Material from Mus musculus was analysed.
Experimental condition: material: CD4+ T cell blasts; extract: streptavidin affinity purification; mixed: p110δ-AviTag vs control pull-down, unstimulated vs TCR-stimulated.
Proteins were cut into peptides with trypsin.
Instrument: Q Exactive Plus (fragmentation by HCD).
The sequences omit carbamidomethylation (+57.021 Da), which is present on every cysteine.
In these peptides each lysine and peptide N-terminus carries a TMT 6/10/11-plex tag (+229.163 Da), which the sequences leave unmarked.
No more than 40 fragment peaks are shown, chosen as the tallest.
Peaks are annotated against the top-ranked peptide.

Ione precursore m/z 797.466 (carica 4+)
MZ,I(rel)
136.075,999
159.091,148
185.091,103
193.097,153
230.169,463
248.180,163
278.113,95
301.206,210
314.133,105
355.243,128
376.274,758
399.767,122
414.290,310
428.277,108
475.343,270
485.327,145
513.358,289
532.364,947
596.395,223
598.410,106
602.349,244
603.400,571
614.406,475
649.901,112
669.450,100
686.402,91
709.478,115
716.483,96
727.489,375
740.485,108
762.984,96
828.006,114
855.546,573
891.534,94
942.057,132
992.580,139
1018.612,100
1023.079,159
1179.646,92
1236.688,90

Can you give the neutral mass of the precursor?
With 1.00728 as the proton mass, (m/z − 1.00728) × 4 = 3185.835 Da.

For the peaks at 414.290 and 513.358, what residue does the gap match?
The gap equals 99.068 and corresponds to valine (V), which has a residue mass of 99.068.

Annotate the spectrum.
- y1 +K, 376.274
- y2 +V, 475.343
- y3 +G, 532.364
- y4 +A, 603.400
- y5 +L, 716.483
- y10++, 649.901
- y12++ +IL, 762.984
- y14++ +QE, 891.534
- y15++ +T, 942.057
- y16++ +T, 992.580
- b1 +A, 301.206
- b2 +I, 414.290
- b3 +V, 513.358
- b4 +T, 614.406
- b5 +L, 727.489
- b7 +AG, 855.546
- b8 +Y, 1018.612
- b17++, 1023.079
- b20++ +PSE, 1179.646
- b4-H2O, 596.395
- b5-H2O, 709.478
- PS internal, 185.091
- YN internal, 278.113
- PSE internal, 314.133
- Y immonium, 136.075
- tag ion, 230.169

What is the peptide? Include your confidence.
1) AIVTLAGYNATTQEILRPSELLAGVK (prob. 99%)

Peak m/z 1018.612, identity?
m/z 1018.612 is identified as b8, representing the first 8 residues (AIVTLAGY), charge 1+.

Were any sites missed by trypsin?
None present.

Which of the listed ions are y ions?
y1, y2, y3, y4, y5, y10, y12, y14, y15 and y16.